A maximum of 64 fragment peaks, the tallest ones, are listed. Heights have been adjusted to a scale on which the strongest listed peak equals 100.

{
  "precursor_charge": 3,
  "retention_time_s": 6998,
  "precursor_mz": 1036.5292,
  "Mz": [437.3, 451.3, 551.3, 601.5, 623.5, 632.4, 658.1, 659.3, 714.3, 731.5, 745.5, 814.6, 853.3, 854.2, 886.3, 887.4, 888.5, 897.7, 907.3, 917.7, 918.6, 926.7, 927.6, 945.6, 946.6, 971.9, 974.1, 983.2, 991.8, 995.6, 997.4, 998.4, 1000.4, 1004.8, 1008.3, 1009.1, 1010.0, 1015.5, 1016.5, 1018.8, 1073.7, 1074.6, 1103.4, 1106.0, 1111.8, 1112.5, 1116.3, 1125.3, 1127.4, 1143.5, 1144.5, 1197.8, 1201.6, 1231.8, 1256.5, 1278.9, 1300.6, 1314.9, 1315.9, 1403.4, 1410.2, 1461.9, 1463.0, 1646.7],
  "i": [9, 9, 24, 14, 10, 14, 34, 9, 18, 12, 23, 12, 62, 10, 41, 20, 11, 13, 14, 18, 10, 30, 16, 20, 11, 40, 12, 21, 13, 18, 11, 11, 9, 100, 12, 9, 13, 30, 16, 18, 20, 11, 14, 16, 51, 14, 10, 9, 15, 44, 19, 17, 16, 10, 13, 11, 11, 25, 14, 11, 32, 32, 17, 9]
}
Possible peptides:
1. [TMTpro]-TLILSLQQLFNEM[Oxidation]IQEN[Deamidated]GYNFDR, probability 90%
Formula: C132[13C]7H216N32[15N]2O44S
Backbone bonds with an ion: 15 of 22
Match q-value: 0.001
Protein: Cohesin subunit SA-2 (STAG2, Q8N3U4)
Position in protein: 918-940
Order taken from the database: T1-I3, S5-L6, N11-E12, N17-G18, F21-R23
Assignments: 437.3 = y3, 551.3 = y4, 714.3 = y5, 886.3 = y7, 1015.5 = y8, 1143.5 = y9, 1256.5 = y10, 1646.7 = y13, 897.7 = y14^2, 632.4 = b3, 745.5 = b4, 945.6 = b6, 1073.7 = b7, 1201.6 = b8, 1314.9 = b9, 658.1 = b9^2, 1461.9 = b10, 853.3 = b12^2, 926.7 = b13^2, 983.2 = b14^2, 1111.8 = b16^2, 1197.8 = b18^2, 997.4 = y8-H2O, 814.6 = b5-H2O, 974.1 = b14-H2O^2, 917.7 = a6 or b13-H2O^2, 887.4 = y7 13C, 946.6 = b6 13C, 1016.5 = y8 13C, 1074.6 = b7 13C, 1144.5 = y9 13C, 1315.9 = b9 13C, 1463.0 = b10 13C

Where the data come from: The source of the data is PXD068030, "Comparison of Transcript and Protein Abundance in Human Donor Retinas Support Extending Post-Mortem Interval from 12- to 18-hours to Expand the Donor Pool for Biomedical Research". The sample material stems from Homo sapiens. Experimental condition: material: retina (macular punch inferior to fovea); mixed in multiplex: post-mortem interval 12 h and 18 h, 7 donors; fraction: high pH fraction 35% acetonitrile. The peptides result from digestion with trypsin. Recorded with CID fragmentation (instrument: Orbitrap Eclipse). Fragment masses are of low resolution, good to about 0.5 m/z.